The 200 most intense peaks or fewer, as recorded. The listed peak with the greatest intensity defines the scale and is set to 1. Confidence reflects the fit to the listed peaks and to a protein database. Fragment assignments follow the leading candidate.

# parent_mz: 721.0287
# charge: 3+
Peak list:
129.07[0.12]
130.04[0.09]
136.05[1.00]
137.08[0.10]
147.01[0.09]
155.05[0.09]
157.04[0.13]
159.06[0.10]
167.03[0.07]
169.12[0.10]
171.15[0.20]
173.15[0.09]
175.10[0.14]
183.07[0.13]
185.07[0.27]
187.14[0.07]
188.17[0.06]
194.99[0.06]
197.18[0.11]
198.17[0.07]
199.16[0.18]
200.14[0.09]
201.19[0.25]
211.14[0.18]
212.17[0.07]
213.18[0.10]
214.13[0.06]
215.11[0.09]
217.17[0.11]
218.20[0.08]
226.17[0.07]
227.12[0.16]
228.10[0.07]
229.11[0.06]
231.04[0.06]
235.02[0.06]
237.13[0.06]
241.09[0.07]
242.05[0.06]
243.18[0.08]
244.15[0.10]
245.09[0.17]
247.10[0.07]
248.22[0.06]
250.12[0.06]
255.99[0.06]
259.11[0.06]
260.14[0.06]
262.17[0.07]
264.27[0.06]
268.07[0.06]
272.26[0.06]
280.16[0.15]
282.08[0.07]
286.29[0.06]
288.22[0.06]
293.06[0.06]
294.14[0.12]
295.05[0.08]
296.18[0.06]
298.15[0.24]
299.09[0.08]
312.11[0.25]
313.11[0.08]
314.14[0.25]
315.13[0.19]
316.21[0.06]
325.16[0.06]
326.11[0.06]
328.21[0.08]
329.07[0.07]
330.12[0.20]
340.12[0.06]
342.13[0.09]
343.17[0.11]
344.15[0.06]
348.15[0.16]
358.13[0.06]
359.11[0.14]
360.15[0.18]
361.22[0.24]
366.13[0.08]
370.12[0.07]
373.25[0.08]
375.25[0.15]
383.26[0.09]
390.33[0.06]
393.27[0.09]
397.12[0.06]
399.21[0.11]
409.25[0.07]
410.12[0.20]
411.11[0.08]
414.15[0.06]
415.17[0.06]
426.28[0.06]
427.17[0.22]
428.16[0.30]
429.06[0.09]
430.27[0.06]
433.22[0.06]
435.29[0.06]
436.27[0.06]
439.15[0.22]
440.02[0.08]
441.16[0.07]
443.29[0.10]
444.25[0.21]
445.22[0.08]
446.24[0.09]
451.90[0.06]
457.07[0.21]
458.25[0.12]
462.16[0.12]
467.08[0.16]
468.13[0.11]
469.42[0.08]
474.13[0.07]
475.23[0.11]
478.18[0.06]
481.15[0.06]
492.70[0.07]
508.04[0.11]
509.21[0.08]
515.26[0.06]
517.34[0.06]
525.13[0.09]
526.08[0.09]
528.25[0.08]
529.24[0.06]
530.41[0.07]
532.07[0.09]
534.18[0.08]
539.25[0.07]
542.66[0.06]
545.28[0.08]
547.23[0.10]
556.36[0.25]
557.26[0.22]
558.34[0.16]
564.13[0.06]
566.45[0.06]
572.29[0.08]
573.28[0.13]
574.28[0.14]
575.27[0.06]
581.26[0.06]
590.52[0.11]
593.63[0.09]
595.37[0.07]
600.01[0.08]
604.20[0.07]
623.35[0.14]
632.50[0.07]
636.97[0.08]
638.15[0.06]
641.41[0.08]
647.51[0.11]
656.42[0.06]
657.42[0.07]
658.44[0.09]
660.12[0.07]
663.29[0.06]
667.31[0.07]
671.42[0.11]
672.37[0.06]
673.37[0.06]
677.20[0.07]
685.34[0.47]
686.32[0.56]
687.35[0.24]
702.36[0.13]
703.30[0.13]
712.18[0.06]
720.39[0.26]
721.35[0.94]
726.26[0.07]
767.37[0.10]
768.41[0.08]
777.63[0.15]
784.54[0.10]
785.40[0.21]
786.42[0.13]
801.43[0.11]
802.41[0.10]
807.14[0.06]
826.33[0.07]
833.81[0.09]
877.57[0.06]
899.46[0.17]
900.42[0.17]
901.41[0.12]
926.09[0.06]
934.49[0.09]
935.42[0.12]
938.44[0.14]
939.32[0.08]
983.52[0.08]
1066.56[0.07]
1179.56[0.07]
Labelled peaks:
185.07: a2+
444.25: y4-H3PO4+
899.46: y7+
623.35: b6+
175.10: y1+
938.44: y8-H3PO4+
702.36: y6-H3PO4+
573.28: y5-H3PO4+
801.43: y7-H3PO4+ or b14-H2O++
671.42: y5+
213.18: b2+
244.15: y2-H3PO4+
342.13: y2+
445.22: y4-H3PO4+ iso1
939.32: y8-H3PO4+ iso1
373.25: y3-H3PO4+
1179.56: y10-H3PO4+
Plausible peptides:
#1 IVPSLLFNLQHVEEAES(+79.97)R	high
Modifications: phosphorylation on S17
Calculated mass: 2160.0616 Da
Error: +1.2 ppm
Intensity explained: 9%
Bonds covered: 6 of 17
Protein: Protein EFR3 homolog B (Efr3b, Q6ZQ18)
Measured neutral mass: 2160.064 Da

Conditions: The analysed material came from Mus musculus. Source instrument: Orbitrap Fusion Lumos. The fragment scans are low resolution (about ±0.5 m/z).